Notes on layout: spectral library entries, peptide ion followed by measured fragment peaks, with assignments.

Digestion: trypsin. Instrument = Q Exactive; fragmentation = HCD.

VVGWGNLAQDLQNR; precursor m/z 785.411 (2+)
(1371.678; 41) = y12
(1355.658; 6)
(1314.668; 6)
(1128.575; 90) = y10
(1111.538; 7)
(1084.630; 6)
(1083.608; 12)
(1071.555; 24) = y9
(957.514; 26) = y8
(854.412; 4)
(844.427; 100) = y7
(827.401; 6) = y7-NH3
(776.896; 6) = prec-NH3^2
(776.397; 5) = prec-H2O^2
(773.390; 47) = y6
(756.361; 6) = y6-NH3
(735.875; 7) = y13^2
(726.398; 6) = b7
(709.391; 11)
(686.338; 11) = y12^2
(681.362; 4)
(678.331; 8) = y12-NH3^2 iso1
(677.831; 8) = y12-NH3^2
(677.337; 4) = y12-H2O^2
(657.828; 10) = y11^2
(645.331; 29) = y5
(634.863; 4)
(610.296; 6)
(596.283; 7) = b6-NH3
(582.277; 6)
(568.282; 5)
(530.305; 27) = y4
(528.257; 10)
(511.228; 5)
(500.262; 5)
(499.266; 5) = b5
(497.215; 5)
(483.237; 5)
(442.237; 5)
(417.219; 16) = y3
(415.174; 6) = GWGN internal
(414.249; 21)
(400.196; 8) = y3-NH3
(391.200; 5)
(343.176; 4) = VGW internal
(289.162; 15) = y2
(256.166; 17) = b3
(244.109; 21) = GW internal
(229.118; 6) = DL internal
(226.119; 7)
(216.114; 17) = GW-CO internal
(201.124; 9) = DL-CO internal
(199.144; 23) = b2
(187.071; 4)
(175.119; 18) = y1
(171.149; 42) = a2
(169.097; 5)
(159.092; 31) = imm W
(136.076; 9)
(132.081; 6)
(130.065; 4)
(129.102; 5)
(125.398; 5)
(120.081; 11)
Match probability: 0.99

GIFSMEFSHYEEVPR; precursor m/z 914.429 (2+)
(1510.664; 10) = y12
(1423.627; 8) = y11
(1411.598; 6)
(1410.604; 6)
(1292.591; 17) = y10
(1236.620; 6)
(1194.618; 7)
(1163.549; 21) = y9
(1142.589; 18)
(1066.498; 9)
(1065.491; 7)
(1016.477; 24) = y8
(994.504; 6)
(967.425; 9)
(966.425; 8)
(942.502; 15)
(929.449; 18) = y7
(905.930; 13)
(905.442; 19)
(904.948; 13)
(896.425; 6)
(891.938; 100)
(882.934; 33)
(881.404; 8)
(876.928; 8)
(874.430; 6)
(861.911; 6)
(839.500; 6)
(833.424; 6)
(829.368; 21) = y13^2
(810.352; 6)
(792.386; 17) = y6
(786.411; 10)
(755.833; 14) = y12^2
(740.419; 7)
(726.403; 19)
(720.329; 6)
(712.317; 6) = y11^2
(698.408; 5)
(671.384; 7)
(629.328; 9) = y5
(627.336; 23)
(591.289; 5)
(528.266; 7)
(500.285; 8) = y4
(487.263; 9)
(478.203; 5)
(427.256; 6)
(416.226; 9)
(405.215; 7) = b4
(387.204; 5) = b4-H2O
(385.210; 8)
(371.239; 10) = y3
(328.186; 10)
(318.182; 6) = b3
(272.172; 21) = y2
(229.118; 17) = EV internal
(201.123; 8) = EV-CO internal
(187.071; 5)
(175.119; 22) = y1
(171.113; 8) = b2
(143.118; 11) = a2
(136.076; 9) = imm Y
(129.102; 8)
Match probability: 0.90

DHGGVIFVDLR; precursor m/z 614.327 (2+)
(1014.556; 11)
(975.561; 38) = y9
(952.525; 17)
(940.452; 6) = b9
(918.547; 9) = y8
(855.467; 8)
(838.405; 16)
(818.871; 6)
(800.464; 10)
(762.451; 16) = y6
(740.373; 15)
(708.407; 14)
(694.349; 6)
(649.370; 9) = y5
(627.288; 28)
(605.321; 10) = prec-H2O^2
(596.808; 9)
(579.299; 9)
(556.814; 7) = y10^2
(522.305; 7)
(518.287; 11)
(516.253; 10)
(499.230; 12)
(476.766; 12)
(466.204; 12) = b5
(438.209; 6) = a5
(410.240; 7)
(400.224; 7)
(400.165; 7)
(367.135; 9) = b4
(328.191; 7) = VDL internal
(310.114; 8) = b3
(288.203; 62) = y2
(285.134; 6)
(253.093; 59) = b2
(244.165; 6)
(236.067; 9)
(235.107; 19)
(225.099; 10) = a2
(217.134; 7)
(213.159; 8) = VI internal
(213.087; 9)
(201.123; 10)
(201.086; 6)
(186.087; 8)
(185.165; 19) = VI-CO internal
(175.119; 32) = y1
(171.113; 8)
(159.091; 6)
(158.092; 6) = y1-NH3
(157.133; 8)
(147.113; 7)
(144.102; 9)
(143.118; 7)
(136.076; 23)
(130.065; 9)
(129.102; 69)
(129.066; 9)
(120.081; 39) = imm F
(110.072; 24) = imm H
(102.055; 10)
(101.071; 21)
(96.774; 7)
(86.097; 100) = imm L/I
Match probability: 0.99

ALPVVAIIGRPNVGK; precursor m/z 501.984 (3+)
(1123.693; 15) = y11
(1024.626; 27) = y10
(953.590; 19) = y9
(906.530; 11)
(840.504; 44) = y8
(793.444; 55)
(763.417; 10)
(727.421; 35) = y7
(722.403; 15)
(666.334; 7)
(660.411; 32) = y13^2
(643.292; 9)
(623.340; 13)
(616.339; 10)
(611.888; 23) = y12^2
(602.290; 10)
(562.351; 98) = y11^2
(554.770; 10)
(545.765; 10)
(530.208; 12)
(514.302; 8) = y5
(512.818; 40) = y10^2
(500.282; 69)
(480.317; 11) = b5
(477.299; 29) = y9^2
(450.248; 8)
(440.610; 45) = y13^3
(420.755; 11) = y8^2
(401.287; 7)
(381.212; 7)
(372.182; 7)
(367.235; 23) = PVVA internal
(296.197; 24) = PVV internal
(290.146; 12)
(284.196; 18) = VAI internal
(272.171; 28)
(270.181; 10) = VVA internal
(255.132; 13)
(250.644; 9)
(237.123; 8)
(229.118; 11)
(215.139; 12)
(213.160; 21)
(209.128; 10) = y4^2
(204.134; 14) = y2
(201.123; 20)
(197.128; 79)
(185.165; 38)
(185.129; 32) = b2
(175.119; 29)
(173.128; 8)
(171.149; 7)
(171.113; 16)
(169.133; 100)
(157.134; 88) = a2
(147.113; 16) = y1
(144.102; 8)
(143.118; 13)
(136.076; 7)
(130.086; 12) = y1-NH3
(130.065; 7)
(129.102; 29) = y1-H2O
(120.081; 46)
(110.072; 7)
Match probability: 0.99